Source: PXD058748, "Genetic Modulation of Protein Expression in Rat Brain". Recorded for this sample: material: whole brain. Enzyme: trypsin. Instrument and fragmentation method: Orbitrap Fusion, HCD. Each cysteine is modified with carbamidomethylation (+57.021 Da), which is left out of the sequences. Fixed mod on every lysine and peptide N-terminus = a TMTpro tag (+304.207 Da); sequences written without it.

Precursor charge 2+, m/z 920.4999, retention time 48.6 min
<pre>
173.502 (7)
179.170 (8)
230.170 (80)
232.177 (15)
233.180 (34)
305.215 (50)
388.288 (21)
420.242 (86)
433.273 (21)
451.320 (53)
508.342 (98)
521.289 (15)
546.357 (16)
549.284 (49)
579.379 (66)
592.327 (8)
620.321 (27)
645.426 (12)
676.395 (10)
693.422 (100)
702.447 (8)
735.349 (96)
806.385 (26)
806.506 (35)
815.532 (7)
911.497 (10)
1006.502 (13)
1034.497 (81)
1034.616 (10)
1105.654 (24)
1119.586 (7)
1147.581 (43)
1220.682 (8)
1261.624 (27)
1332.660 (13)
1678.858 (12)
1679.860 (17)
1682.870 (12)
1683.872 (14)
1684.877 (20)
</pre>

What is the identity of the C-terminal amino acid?
Lysine, symbol K.

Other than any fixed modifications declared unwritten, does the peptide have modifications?
No.

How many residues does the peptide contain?
The peptide is 12 residues long.

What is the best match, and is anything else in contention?
DEADADLINAGK (prob. 0.99)

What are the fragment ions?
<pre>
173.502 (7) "none"
179.170 (8) "none"
230.170 (80) "none"
232.177 (15) "none"
233.180 (34) "none"
305.215 (50) "cleaved tag"
388.288 (21) "none"
420.242 (86) "b1"
433.273 (21) "none"
451.320 (53) "y1"
508.342 (98) "y2"
521.289 (15) "a2"
546.357 (16) "none"
549.284 (49) "b2"
579.379 (66) "y3"
592.327 (8) "a3"
620.321 (27) "b3"
645.426 (12) "none"
676.395 (10) "y4-NH3"
693.422 (100) "y4"
702.447 (8) "none"
735.349 (96) "b4"
806.385 (26) "b5"
806.506 (35) "y5"
815.532 (7) "none"
911.497 (10) "p-H2O++"
1006.502 (13) "a7"
1034.497 (81) "b7"
1034.616 (10) "y7"
1105.654 (24) "y8"
1119.586 (7) "a8"
1147.581 (43) "b8"
1220.682 (8) "y9"
1261.624 (27) "b9"
1332.660 (13) "b10"
1678.858 (12) "none"
1679.860 (17) "none"
1682.870 (12) "none"
1683.872 (14) "none"
1684.877 (20) "none"
</pre>

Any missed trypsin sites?
None.

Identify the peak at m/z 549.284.
That peak, m/z 549.284, is b2: the first 2 residues (DE), charge 1+.

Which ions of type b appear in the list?
b1, b2, b3, b4, b5, b7, b8, b9 and b10.